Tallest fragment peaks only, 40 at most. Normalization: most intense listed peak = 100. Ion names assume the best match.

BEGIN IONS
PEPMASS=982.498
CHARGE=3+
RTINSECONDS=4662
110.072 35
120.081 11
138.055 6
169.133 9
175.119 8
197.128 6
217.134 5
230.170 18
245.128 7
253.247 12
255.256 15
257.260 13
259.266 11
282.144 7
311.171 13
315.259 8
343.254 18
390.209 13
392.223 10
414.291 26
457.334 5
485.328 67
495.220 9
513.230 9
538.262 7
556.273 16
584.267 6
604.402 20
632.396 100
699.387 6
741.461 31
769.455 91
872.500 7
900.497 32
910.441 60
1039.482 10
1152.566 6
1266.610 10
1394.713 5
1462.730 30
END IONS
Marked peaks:
  175.119 y1
  390.209 y4
  910.441 y8
  1039.482 y9
  1152.566 y10
  1266.610 y11
  1462.730 y13
  343.254 b1
  414.291 b2
  485.328 b3
  632.396 b4
  769.455 b5
  900.497 b6
  1394.713 b12-H2O
  315.259 a1
  457.334 a3
  604.402 a4
  741.461 a5
  872.500 a6
  169.133 internal PV-CO
  197.128 internal PV
  217.134 internal PF-CO
  245.128 internal PF
  282.144 internal PPS
  311.171 internal PVN
  513.230 internal FHMP
  110.072 Imm-H
  120.081 Imm-F
  230.170 cleaved tag
Hits:
1. (+229.16)-IAAFHMPPSSGSAPVNLEPFFESAGR, probability 99%
PTMs: a TMT 6/10/11-plex tag on the N-terminus
Theoretical neutral mass: 2944.4745 Da
Observed mass: 2944.472 Da
Cleavage: one end was not made by the enzyme
Order not fixed by the main ion series: P7-A13, P14-V15, P19-E22, S23-G25

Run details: The sample analysed here came from Lathyrus oleraceus subsp. oleraceus. Digestion: trypsin. Instrument used: Q Exactive.